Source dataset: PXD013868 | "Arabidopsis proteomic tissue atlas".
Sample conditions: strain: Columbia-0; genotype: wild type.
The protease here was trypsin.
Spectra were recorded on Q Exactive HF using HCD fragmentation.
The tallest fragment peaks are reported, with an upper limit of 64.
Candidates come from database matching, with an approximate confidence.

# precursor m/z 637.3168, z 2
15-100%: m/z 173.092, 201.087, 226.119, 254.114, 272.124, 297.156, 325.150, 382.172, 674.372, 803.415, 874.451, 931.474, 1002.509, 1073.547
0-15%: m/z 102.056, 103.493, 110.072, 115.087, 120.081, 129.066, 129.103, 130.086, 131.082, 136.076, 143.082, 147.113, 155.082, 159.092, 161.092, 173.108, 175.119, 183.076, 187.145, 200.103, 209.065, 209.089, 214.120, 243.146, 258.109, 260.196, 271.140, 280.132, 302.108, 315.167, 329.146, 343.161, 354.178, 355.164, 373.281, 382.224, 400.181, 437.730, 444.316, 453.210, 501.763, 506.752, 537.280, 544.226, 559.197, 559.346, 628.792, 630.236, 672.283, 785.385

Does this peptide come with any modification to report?
No modification to report.

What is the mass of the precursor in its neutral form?
(m/z − 1.00728) × 2 = 1272.619 Da.

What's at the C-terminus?
Lysine [K].

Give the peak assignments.
102.056	a1
115.087	internal-AA-CO
129.066	internal-AG
129.103	y1-H2O
130.086	y1-NH3
143.082	internal-AA
147.113	y1
173.092	a2
183.076	b2-H2O
200.103	internal-AAG
201.087	b2
214.120	internal-AAA
254.114	b3-H2O
258.109	internal-GAE
260.196	y2
271.140	internal-AAAG
272.124	b3
315.167	a4
325.150	b4-H2O
329.146	internal-AGAE
343.161	b4
373.281	y3
382.172	b5-H2O
400.181	b5
437.730	y8(2+)
444.316	y4
453.210	b6-H2O
501.763	y10(2+)
537.280	y11(2+)
559.346	y5
674.372	y6
803.415	y7
874.451	y8
931.474	y9
1002.509	y10
1073.547	y11

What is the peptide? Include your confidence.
{"EAAAGAEDDALLK": "99%"}

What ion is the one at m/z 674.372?
What appears at m/z 674.372 is y6, namely the last 6 residues (DDALLK), charge 1+.